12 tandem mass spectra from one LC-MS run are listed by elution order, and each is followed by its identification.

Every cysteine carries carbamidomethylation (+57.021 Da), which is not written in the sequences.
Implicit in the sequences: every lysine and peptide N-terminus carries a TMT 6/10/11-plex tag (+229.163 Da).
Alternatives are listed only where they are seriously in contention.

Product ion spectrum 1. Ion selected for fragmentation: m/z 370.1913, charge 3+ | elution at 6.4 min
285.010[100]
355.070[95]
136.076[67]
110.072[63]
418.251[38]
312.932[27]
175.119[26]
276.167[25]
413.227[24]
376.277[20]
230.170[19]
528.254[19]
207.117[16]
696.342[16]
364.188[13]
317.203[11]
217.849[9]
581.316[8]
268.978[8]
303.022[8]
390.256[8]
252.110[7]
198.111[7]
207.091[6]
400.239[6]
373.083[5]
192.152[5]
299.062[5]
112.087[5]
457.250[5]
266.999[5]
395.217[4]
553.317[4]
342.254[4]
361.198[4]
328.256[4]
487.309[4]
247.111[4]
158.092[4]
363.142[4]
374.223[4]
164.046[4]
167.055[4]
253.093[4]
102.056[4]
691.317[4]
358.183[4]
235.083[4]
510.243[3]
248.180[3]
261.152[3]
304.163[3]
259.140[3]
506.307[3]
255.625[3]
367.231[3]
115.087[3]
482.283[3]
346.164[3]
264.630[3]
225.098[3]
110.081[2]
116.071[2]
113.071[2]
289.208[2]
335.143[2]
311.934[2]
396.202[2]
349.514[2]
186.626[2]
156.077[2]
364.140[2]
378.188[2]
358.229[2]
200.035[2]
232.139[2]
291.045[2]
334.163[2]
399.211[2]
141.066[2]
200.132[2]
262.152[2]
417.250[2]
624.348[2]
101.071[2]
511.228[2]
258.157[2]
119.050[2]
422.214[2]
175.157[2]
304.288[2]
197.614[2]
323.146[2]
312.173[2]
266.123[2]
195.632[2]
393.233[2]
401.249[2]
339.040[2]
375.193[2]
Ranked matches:
- STYDHTR: secure, 99%
Monoisotopic mass: 1107.5512 Da; Error: +0.8 ppm; Explained intensity: 48%; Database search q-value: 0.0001; Precursor neutral mass: 1107.552 Da
Marked peaks: 175.119: y1, 276.167: y2, 413.227: y3, 207.117: y3²⁺, 528.254: y4, 264.630: y4²⁺, 691.317: y5, 346.164: y5²⁺, 317.203: b1, 418.251: b2, 581.316: b3, 696.342: b4, 158.092: y1-NH3, 258.157: y2-H2O, 259.140: y2-NH3, 395.217: y3-H2O, 396.202: y3-NH3, 198.111: y3-H2O²⁺, 510.243: y4-H2O, 511.228: y4-NH3, 255.625: y4-H2O²⁺, 400.239: b2-H2O, 289.208: a1, 390.256: a2, 553.317: a3, 364.188: precursor-H2O³⁺, 225.098: internal DH-CO, 253.093: internal DH, 110.072: immonium H, 112.087: immonium R-NH3, 136.076: immonium Y, 230.170: intact tag

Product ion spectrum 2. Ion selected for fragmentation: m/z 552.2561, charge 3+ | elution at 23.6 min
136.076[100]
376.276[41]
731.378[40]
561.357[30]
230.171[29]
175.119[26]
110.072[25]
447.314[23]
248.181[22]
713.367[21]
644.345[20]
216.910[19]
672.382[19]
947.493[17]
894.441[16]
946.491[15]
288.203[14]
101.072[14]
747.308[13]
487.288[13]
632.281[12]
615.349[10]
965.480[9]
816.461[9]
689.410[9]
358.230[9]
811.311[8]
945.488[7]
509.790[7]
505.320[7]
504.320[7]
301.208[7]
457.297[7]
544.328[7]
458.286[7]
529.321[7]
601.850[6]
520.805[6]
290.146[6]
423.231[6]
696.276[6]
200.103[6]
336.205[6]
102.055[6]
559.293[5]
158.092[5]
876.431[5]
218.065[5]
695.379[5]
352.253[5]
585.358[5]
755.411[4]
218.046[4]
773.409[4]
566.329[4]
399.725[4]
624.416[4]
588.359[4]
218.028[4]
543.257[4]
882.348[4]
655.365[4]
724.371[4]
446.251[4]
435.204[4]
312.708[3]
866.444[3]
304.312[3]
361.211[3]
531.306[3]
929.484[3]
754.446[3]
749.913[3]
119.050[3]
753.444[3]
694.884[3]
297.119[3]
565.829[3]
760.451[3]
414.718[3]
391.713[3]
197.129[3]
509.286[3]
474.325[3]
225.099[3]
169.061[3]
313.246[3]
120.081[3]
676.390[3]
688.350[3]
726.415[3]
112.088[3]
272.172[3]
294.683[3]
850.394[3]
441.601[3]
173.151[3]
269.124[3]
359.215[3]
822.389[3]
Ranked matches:
- AWQGTADGGM[Oxidation]MER: probable, 85%
- AWQGTADGGMM[Oxidation]ER: outside chance, 5%
Monoisotopic mass: 1653.7442 Da; Error: +1.4 ppm; Explained intensity: 19%; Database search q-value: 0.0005; Precursor neutral mass: 1653.746 Da
Marked peaks under the best match: 175.119: y1, 435.204: y3, 696.276: y6, 811.311: y7, 882.348: y8, 301.208: b1, 487.288: b2, 615.349: b3, 773.409: b5, 158.092: y1-NH3, 632.281: y6-CH4SO, 747.308: y7-CH4SO, 755.411: b5-H2O, 101.072: immonium Q, 102.055: immonium E, 112.088: immonium R-NH3, 230.171: intact tag

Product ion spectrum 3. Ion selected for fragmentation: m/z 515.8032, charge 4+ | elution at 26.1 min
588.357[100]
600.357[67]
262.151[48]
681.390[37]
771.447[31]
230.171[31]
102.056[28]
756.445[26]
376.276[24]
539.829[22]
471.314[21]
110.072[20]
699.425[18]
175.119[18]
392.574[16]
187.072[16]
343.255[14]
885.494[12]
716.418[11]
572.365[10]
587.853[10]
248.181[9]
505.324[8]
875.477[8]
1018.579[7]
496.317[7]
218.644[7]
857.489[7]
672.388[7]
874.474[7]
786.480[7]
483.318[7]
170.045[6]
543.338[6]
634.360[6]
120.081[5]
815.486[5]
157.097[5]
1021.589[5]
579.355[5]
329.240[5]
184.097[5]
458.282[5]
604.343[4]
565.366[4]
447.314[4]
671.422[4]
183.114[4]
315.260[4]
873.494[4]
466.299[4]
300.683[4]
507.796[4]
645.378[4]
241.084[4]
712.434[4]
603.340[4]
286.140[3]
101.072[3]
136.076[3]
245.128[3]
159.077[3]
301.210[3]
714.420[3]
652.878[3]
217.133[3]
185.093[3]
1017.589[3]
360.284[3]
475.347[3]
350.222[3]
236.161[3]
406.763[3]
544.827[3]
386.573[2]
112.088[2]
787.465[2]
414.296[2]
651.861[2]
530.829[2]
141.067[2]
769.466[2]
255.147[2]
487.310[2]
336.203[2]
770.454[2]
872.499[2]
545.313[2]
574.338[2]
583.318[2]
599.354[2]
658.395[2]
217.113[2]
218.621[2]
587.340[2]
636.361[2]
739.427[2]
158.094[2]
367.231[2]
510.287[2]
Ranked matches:
- IQEVGEPSKEEK: secure, 99%
Monoisotopic mass: 2059.1770 Da; Error: +3.3 ppm; Explained intensity: 59%; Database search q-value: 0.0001; Precursor neutral mass: 2059.184 Da
Marked peaks: 376.276: y1, 505.324: y2, 634.360: y3, 496.317: y4²⁺, 539.829: y5²⁺, 588.357: y6²⁺, 392.574: y6³⁺, 652.878: y7²⁺, 681.390: y8²⁺, 343.255: b1, 471.314: b2, 600.357: b3, 699.425: b4, 756.445: b5, 885.494: b6, 487.310: y2-H2O, 530.829: y5-H2O²⁺, 579.355: y6-H2O²⁺, 672.388: y8-H2O²⁺, 739.427: b5-NH3, 315.260: a1, 572.365: a3, 857.489: a6, 157.097: internal VG, 159.077: internal GE-CO, 185.093: internal PS, 187.072: internal GE, 286.140: internal EVG, 574.338: internal SKE, 101.072: immonium Q, 102.056: immonium E, 230.171: intact tag

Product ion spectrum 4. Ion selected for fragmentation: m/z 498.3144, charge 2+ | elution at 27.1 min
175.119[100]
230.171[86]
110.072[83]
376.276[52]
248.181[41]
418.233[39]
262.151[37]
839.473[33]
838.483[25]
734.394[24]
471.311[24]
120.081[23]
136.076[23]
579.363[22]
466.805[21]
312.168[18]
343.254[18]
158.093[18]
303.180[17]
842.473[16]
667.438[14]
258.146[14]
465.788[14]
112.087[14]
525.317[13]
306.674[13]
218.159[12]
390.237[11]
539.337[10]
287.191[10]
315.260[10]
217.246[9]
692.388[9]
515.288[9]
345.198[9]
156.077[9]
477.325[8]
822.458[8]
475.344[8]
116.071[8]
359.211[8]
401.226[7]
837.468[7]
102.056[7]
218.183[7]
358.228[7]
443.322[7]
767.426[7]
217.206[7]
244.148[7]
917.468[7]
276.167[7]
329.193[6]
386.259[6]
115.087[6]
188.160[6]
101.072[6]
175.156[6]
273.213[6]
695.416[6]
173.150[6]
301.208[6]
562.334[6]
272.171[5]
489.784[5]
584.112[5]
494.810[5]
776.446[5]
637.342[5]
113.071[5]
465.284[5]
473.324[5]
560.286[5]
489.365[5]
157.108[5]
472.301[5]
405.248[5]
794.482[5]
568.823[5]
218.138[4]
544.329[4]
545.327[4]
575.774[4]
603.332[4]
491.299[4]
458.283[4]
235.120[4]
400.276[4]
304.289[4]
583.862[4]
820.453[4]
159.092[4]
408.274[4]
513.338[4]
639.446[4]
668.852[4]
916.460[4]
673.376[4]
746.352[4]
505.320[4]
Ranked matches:
- AGIPVPGR: probable, 90%
Monoisotopic mass: 994.6127 Da; Error: +1.6 ppm; Explained intensity: 26%; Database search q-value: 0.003; Precursor neutral mass: 994.614 Da
Marked peaks: 175.119: y1, 329.193: y3, 525.317: y5, 695.416: y7, 301.208: b1, 358.228: b2, 471.311: b3, 667.438: b5, 157.108: y1-H2O, 158.093: y1-NH3, 312.168: y3-NH3, 273.213: a1, 443.322: a3, 112.087: immonium R-NH3, 230.171: intact tag

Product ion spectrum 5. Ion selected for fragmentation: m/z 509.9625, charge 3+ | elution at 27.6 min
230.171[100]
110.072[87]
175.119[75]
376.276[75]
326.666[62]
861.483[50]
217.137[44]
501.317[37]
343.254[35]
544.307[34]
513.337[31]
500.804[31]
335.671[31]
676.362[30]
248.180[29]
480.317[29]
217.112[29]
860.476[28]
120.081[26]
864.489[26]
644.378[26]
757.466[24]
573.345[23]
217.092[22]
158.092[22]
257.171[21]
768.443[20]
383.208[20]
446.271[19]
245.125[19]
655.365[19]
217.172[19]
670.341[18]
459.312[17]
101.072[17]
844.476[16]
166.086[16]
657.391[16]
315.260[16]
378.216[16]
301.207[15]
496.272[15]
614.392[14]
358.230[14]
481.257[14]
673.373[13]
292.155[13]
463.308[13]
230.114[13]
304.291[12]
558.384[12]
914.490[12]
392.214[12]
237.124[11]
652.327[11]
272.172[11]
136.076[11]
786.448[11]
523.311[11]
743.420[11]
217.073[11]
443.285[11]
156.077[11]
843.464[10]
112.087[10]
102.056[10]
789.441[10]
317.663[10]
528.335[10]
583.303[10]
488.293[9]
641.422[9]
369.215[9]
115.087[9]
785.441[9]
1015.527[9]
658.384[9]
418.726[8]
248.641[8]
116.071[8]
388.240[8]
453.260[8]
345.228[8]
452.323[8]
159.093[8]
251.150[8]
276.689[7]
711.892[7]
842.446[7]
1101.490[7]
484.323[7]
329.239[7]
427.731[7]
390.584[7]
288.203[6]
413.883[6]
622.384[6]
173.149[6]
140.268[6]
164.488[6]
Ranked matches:
- QWLQETHK: secure, 99%
Monoisotopic mass: 1526.8611 Da; Error: +3.0 ppm; Explained intensity: 26%; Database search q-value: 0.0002; Precursor neutral mass: 1526.866 Da
Marked peaks: 376.276: y1, 513.337: y2, 257.171: y2²⁺, 614.392: y3, 743.420: y4, 358.230: b1, 544.307: b2, 657.391: b3, 785.441: b4, 914.490: b5, 1015.527: b6, 427.731: y5-NH3²⁺, 101.072: immonium Q, 102.056: immonium E, 110.072: immonium H, 159.093: immonium W, 230.171: intact tag

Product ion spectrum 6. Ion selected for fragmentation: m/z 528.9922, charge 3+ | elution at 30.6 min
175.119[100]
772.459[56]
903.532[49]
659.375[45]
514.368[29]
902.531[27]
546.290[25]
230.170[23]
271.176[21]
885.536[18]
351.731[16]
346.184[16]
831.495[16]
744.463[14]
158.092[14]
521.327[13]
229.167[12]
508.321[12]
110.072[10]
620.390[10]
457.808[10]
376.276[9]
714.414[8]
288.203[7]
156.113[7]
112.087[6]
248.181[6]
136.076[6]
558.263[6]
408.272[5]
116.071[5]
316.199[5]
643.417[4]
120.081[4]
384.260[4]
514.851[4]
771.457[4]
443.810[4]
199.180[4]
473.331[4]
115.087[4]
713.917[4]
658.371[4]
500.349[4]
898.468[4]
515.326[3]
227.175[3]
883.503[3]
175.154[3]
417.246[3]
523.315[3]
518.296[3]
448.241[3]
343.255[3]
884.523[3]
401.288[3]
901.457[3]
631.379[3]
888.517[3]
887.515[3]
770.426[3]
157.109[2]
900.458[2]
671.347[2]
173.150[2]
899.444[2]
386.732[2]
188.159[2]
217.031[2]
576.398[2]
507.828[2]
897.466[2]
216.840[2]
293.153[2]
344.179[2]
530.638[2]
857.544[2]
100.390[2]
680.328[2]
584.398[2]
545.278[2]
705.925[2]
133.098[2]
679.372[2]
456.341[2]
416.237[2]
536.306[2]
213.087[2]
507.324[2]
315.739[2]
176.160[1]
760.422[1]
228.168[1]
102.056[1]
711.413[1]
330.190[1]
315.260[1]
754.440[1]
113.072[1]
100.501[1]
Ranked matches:
- KDLVLPDGNR: probable, 90%
Monoisotopic mass: 1583.9401 Da; Error: +9.3 ppm; Explained intensity: 28%; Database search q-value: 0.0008; Precursor neutral mass: 1583.955 Da
Marked peaks: 175.119: y1, 346.184: y3, 558.263: y5, 671.347: y6, 883.503: y8, 351.731: b2²⁺, 408.272: b3²⁺, 457.808: b4²⁺, 620.390: b7²⁺, 705.925: b9²⁺, 157.109: y1-H2O, 158.092: y1-NH3, 523.315: precursor-NH3³⁺, 112.087: immonium R-NH3, 230.170: intact tag

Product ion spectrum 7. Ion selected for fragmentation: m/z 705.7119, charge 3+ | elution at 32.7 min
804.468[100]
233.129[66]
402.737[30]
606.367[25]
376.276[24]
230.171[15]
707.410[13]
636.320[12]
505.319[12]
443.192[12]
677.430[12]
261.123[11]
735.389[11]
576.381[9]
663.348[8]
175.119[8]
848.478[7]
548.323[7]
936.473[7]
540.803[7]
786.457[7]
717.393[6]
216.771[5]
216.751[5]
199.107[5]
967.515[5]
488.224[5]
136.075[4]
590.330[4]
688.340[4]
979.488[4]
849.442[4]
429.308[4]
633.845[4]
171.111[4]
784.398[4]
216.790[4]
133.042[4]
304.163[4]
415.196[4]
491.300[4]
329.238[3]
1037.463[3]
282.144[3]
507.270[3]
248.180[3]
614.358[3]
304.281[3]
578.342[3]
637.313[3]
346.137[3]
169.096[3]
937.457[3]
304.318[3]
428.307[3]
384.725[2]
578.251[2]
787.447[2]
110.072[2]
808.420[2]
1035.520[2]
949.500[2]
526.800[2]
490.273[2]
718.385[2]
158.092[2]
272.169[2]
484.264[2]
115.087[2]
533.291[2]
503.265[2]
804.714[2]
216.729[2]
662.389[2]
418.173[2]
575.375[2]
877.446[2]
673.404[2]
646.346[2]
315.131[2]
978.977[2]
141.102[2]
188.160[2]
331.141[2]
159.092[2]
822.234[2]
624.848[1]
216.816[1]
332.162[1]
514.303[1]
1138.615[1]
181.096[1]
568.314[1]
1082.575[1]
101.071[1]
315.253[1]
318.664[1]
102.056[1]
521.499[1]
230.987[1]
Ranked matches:
- KCMTTVSWDGDK: probable, 90%
Monoisotopic mass: 2114.1109 Da; Error: +1.4 ppm; Explained intensity: 17%; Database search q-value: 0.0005; Precursor neutral mass: 2114.114 Da
Marked peaks: 376.276: y1, 491.300: y2, 548.323: y3, 663.348: y4, 849.442: y5, 936.473: y6, 1035.520: y7, 490.273: b4²⁺, 540.803: b5²⁺, 590.330: b6²⁺, 633.845: b7²⁺, 784.398: b9²⁺, 624.848: b7-H2O²⁺, 718.385: b8-NH3²⁺, 133.042: immonium C(cam), 159.092: immonium W, 230.171: intact tag

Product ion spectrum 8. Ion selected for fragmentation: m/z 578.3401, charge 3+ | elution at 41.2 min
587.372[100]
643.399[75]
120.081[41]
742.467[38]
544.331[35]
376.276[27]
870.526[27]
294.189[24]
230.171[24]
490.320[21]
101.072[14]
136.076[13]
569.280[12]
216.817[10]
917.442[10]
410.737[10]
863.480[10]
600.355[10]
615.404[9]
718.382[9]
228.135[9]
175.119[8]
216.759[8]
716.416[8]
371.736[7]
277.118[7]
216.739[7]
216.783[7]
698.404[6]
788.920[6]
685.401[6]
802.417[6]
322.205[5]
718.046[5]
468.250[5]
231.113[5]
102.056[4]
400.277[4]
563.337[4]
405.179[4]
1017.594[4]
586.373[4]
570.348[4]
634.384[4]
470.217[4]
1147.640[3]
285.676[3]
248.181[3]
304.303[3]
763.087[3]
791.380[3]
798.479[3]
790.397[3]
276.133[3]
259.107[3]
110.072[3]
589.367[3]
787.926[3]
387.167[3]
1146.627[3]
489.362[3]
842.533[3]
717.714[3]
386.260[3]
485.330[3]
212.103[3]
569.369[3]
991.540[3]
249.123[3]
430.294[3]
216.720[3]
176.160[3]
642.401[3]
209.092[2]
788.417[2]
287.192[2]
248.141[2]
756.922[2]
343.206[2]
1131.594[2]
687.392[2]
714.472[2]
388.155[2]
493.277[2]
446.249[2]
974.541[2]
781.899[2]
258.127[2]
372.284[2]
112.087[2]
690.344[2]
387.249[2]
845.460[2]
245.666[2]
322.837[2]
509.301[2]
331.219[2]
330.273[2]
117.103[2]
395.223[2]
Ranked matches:
- TVNVVQFEPNK: secure, 99%
Monoisotopic mass: 1731.9925 Da; Error: +3.4 ppm; Explained intensity: 65%; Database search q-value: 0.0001; Precursor neutral mass: 1731.998 Da
Marked peaks: 376.276: y1, 490.320: y2, 245.666: y2²⁺, 587.372: y3, 294.189: y3²⁺, 716.416: y4, 863.480: y5, 991.540: y6, 331.219: b1, 544.331: b3, 643.399: b4, 742.467: b5, 870.526: b6, 1017.594: b7, 570.348: y3-NH3, 285.676: y3-NH3²⁺, 698.404: y4-H2O, 615.404: a4, 714.472: a5, 842.533: a6, 212.103: internal PN, 228.135: internal VQ, 248.141: internal QF-CO, 249.123: internal FE-CO, 259.107: internal FE-H2O, 276.133: internal QF, 277.118: internal FE, 387.167: internal QFE-H2O, 405.179: internal QFE, 101.072: immonium Q, 102.056: immonium E, 120.081: immonium F, 230.171: intact tag

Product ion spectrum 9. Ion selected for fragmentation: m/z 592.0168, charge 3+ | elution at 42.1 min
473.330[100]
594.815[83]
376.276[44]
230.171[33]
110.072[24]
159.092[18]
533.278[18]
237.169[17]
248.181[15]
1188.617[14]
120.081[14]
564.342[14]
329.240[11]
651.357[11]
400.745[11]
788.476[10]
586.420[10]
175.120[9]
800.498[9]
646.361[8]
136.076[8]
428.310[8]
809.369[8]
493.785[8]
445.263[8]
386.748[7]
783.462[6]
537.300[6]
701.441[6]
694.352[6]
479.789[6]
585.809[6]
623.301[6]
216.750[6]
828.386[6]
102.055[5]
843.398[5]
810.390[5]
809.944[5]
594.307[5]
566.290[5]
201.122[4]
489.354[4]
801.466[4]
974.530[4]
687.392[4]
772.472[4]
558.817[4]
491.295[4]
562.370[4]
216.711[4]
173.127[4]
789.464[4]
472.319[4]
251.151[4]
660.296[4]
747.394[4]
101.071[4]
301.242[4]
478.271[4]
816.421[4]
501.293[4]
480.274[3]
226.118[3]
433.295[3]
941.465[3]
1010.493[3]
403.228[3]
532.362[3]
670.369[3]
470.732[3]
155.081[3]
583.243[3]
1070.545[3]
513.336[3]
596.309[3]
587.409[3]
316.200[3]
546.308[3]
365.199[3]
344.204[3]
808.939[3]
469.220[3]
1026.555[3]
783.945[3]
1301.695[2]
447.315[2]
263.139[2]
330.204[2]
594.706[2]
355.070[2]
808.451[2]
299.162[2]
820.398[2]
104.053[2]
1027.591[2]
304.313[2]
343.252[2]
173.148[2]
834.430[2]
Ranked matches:
- RDSVLWSDIPK: secure, 99%
Monoisotopic mass: 1773.0191 Da; Error: +5.4 ppm; Explained intensity: 51%; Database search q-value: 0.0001; Precursor neutral mass: 1773.029 Da
Marked peaks: 376.276: y1, 473.330: y2, 237.169: y2²⁺, 586.420: y3, 701.441: y4, 788.476: y5, 501.293: b2, 251.151: b2²⁺, 687.392: b4, 344.204: b4²⁺, 400.745: b5²⁺, 493.785: b6²⁺, 537.300: b7²⁺, 1188.617: b8, 594.815: b8²⁺, 1301.695: b9, 651.357: b9²⁺, 670.369: b4-NH3, 783.462: b5-NH3, 585.809: b8-H2O²⁺, 159.092: immonium W, 230.171: intact tag

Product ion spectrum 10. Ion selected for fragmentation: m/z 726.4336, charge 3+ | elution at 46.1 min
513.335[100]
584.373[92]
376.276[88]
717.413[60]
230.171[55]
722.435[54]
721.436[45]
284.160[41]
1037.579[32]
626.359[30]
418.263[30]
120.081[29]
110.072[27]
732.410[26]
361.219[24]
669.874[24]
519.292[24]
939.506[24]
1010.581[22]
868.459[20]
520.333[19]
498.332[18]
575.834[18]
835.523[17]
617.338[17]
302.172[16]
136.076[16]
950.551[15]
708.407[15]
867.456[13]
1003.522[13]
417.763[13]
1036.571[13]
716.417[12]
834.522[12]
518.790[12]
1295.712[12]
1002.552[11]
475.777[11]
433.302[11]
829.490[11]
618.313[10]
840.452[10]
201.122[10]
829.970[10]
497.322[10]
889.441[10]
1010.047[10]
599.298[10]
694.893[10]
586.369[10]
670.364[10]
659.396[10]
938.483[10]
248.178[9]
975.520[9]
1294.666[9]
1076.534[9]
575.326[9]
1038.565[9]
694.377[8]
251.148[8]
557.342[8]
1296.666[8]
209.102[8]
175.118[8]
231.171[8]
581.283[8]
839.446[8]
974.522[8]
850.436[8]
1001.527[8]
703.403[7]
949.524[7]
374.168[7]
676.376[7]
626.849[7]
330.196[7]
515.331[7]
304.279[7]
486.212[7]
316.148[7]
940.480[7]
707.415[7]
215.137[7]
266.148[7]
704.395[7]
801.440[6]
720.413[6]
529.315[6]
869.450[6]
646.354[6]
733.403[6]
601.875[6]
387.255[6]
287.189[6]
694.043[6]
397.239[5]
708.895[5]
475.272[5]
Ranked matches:
- GLEFIGEIKPDGSK: probable, 90%
Monoisotopic mass: 2176.2712 Da; Error: +3.6 ppm; Explained intensity: 19%; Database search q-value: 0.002; Precursor neutral mass: 2176.279 Da
Marked peaks: 376.276: y1, 520.333: y3, 732.410: y5, 601.875: y7²⁺, 694.893: y9²⁺, 287.189: b1, 529.315: b3, 676.376: b4, 975.520: b7, 829.490: b11²⁺, 617.338: y4-H2O, 720.413: precursor-H2O³⁺, 120.081: immonium F, 230.171: intact tag, 231.171: intact tag isotope

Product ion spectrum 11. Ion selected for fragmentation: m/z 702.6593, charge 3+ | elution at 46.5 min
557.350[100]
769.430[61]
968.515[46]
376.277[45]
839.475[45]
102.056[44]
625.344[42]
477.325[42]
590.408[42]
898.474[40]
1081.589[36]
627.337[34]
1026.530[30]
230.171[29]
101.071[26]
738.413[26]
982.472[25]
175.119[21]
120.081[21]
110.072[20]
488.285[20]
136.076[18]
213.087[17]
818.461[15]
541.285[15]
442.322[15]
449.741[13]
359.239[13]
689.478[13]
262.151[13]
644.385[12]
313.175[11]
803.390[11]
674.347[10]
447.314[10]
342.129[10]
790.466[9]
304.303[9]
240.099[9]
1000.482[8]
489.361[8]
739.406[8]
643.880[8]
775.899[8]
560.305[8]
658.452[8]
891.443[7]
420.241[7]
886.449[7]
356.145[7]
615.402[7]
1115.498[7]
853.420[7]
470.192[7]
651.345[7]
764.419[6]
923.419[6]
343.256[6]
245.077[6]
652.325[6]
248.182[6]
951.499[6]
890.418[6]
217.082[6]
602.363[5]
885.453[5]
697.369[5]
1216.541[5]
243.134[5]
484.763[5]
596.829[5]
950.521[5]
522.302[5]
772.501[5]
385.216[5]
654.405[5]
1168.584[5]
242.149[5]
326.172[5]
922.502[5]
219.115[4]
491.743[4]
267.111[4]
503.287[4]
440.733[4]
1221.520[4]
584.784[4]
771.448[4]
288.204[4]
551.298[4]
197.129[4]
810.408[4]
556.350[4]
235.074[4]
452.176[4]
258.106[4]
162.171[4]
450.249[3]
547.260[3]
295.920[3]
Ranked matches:
- WSGNESTDDFSELSFR: probable, 90%
Monoisotopic mass: 2104.9541 Da; Error: +1.0 ppm; Explained intensity: 17%; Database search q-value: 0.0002; Precursor neutral mass: 2104.956 Da
Marked peaks: 175.119: y1, 522.302: y4, 651.345: y5, 326.172: y5²⁺, 885.453: y7, 1000.482: y8, 1115.498: y9, 1216.541: y10, 503.287: b2, 560.305: b3, 674.347: b4, 803.390: b5, 890.418: b6, 1221.520: b9, 982.472: y8-H2O, 491.743: y8-H2O²⁺, 102.056: immonium E, 120.081: immonium F, 230.171: intact tag
Probably mixed in: IVDPDEQLETLHEALR [z=3] - 288.204: y2, 359.239: y3, 442.322: b2, 488.285: y4, 557.350: b3, 625.344: y5, 654.405: b4, 769.430: b5, 839.475: y7, 898.474: b6, 968.515: y8, 1026.530: b7

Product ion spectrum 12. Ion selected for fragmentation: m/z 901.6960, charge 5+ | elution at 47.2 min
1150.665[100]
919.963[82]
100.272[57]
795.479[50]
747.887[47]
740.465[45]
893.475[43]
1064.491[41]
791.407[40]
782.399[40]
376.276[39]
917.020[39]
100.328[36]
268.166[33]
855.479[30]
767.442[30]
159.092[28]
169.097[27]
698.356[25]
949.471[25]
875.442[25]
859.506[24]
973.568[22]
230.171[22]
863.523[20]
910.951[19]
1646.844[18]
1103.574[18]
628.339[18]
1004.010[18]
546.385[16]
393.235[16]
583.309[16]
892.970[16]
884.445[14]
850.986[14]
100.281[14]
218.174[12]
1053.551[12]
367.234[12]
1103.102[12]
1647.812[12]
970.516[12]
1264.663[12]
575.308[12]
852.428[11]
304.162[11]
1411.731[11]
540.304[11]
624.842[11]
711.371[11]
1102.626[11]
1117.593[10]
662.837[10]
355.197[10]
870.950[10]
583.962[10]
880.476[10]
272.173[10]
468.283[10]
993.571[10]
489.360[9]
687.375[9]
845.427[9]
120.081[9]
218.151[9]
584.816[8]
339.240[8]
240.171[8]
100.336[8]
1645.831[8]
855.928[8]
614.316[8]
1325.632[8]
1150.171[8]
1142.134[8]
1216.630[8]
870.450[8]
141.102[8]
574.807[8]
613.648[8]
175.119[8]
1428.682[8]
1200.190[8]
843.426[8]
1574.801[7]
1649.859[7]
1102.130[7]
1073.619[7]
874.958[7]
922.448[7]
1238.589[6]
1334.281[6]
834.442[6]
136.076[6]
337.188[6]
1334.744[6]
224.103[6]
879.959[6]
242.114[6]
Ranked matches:
- INNAHTIGCNAVSWAPAVVPGSLIDQPSGQKPNYIK: secure, 99%
Monoisotopic mass: 4503.4305 Da; Error: +2.9 ppm; Explained intensity: 52%; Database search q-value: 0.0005; Precursor neutral mass: 4503.444 Da
Marked peaks: 376.276: y1, 489.360: y2, 863.523: y5, 795.479: y10²⁺, 859.506: y11²⁺, 917.020: y12²⁺, 973.568: y13²⁺, 1073.619: y15²⁺, 1102.130: y16²⁺, 1150.665: y17²⁺, 767.442: y17³⁺, 1200.190: y18²⁺, 993.571: b7, 662.837: b10²⁺, 698.356: b11²⁺, 747.887: b12²⁺, 791.407: b13²⁺, 884.445: b14²⁺, 919.963: b15²⁺, 1004.010: b17²⁺, 1053.551: b18²⁺, 850.986: y11-NH3²⁺, 1142.134: y17-NH3²⁺, 782.399: b13-H2O²⁺, 875.442: b14-H2O²⁺, 141.102: internal AP-CO, 169.097: internal AP, 224.103: internal PGS-H2O, 242.114: internal PGS, 268.166: internal PAV, 355.197: internal PGSL, 367.234: internal PAVV, 468.283: internal PGSLI, 583.309: internal PGSLID, 136.076: immonium Y, 159.092: immonium W, 230.171: intact tag, 1102.626: y16²⁺ isotope
Probably mixed in: YFFFDDGHGLK [z=2] - 540.304: b2, 546.385: y3, 687.375: b3, 740.465: y5, 834.442: b4, 949.471: b5, 970.516: y7, 1064.491: b6, 1117.593: y8, 1264.663: y9, 1411.731: y10, 1428.682: b10

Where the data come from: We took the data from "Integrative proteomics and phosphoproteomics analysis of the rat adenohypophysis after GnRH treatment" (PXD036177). The sample was sourced from Rattus norvegicus. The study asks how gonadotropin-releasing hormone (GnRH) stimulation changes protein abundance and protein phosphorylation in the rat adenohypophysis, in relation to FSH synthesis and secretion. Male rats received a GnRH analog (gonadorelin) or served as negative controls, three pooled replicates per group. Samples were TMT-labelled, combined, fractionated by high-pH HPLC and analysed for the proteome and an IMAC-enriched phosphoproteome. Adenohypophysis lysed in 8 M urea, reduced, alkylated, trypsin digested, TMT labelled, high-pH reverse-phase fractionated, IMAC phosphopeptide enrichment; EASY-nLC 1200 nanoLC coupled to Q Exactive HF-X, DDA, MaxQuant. The protease used was trypsin. Fragmentation used: HCD.